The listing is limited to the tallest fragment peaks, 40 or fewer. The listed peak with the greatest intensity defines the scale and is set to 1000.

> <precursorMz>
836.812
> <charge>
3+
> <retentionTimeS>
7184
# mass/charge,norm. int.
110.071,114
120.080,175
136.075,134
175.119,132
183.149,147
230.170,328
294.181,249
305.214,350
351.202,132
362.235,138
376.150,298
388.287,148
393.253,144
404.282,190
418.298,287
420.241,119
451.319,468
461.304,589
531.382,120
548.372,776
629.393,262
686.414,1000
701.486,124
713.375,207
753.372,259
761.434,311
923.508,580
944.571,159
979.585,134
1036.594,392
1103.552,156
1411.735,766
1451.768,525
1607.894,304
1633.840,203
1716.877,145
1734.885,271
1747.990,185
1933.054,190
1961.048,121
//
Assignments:
451.319 → y1 +K(+304.21)
548.372 → y2 +P
1747.990 → y12
404.282 → b1 +(+304.21)-V
761.434 → b4 +LED
1633.840 → b11
1734.885 → b12 +T
1961.048 → b14 +LI
1716.877 → b12-18
1933.054 → a14
305.214 → cleaved tag
Proposed sequence: (+304.21)-VLEDVREDMLETLIPK(+304.21), probable
Formula: C99[13C]14H192N22[15N]4O34S; Monoisotopic mass: 2507.4166 Da; Explained intensity: 28%; Protein match: G-patch domain and KOW motifs-containing protein (Gpkow, Q56A08); Taxon: Mus musculus; Neutral mass: 2507.414 Da; Order taken from the database: L2-D4, V5-E11

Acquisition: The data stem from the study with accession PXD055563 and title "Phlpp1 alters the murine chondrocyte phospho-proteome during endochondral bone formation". Origin (species): Mus musculus. Experimental condition: material: chondrocytes; extract: total protein (unenriched); fraction: 03. The sample was digested using trypsin. Data acquired on Orbitrap Fusion Lumos.